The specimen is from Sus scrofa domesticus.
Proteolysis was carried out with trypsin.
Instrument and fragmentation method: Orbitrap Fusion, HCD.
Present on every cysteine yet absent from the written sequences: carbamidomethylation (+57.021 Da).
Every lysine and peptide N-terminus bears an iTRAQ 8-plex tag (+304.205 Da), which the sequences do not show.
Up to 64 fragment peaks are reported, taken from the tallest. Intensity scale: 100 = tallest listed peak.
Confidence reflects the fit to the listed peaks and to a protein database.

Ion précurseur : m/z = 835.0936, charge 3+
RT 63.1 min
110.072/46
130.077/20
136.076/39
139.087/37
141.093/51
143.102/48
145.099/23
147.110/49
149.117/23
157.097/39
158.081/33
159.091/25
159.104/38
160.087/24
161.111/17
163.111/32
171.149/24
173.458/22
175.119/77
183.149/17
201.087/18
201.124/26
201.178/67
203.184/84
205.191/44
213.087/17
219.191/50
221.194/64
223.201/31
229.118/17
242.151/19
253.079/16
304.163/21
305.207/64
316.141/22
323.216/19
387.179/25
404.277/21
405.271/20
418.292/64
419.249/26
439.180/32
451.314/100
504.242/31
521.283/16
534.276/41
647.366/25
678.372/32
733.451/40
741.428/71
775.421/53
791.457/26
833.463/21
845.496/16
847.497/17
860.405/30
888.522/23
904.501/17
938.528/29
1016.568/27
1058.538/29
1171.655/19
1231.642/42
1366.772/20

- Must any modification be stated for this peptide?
  No reportable modification.

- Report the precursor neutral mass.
  In daltons, 2502.259, from (m/z − 1.00728) × 3.

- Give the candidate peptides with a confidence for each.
  NDLQLQVQAEAEGLADAEER (confidence 0.99)

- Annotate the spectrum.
  m/z 175.119: y_1+
m/z 304.163: y_2+
m/z 419.249: b_1+
m/z 504.242: y_4+
m/z 534.276: b_2+
m/z 647.366: b_3+
m/z 775.421: b_4+
m/z 860.405: y_8+
m/z 888.522: b_5+
m/z 1016.568: b_6+

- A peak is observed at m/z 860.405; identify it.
  You are looking at y_8+ at m/z 860.405, which corresponds to the last 8 residues (GLADAEER), charge 1+.

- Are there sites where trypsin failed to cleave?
  Missed cleavages: none.

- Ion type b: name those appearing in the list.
  b1, b2, b3, b4, b5 and b6.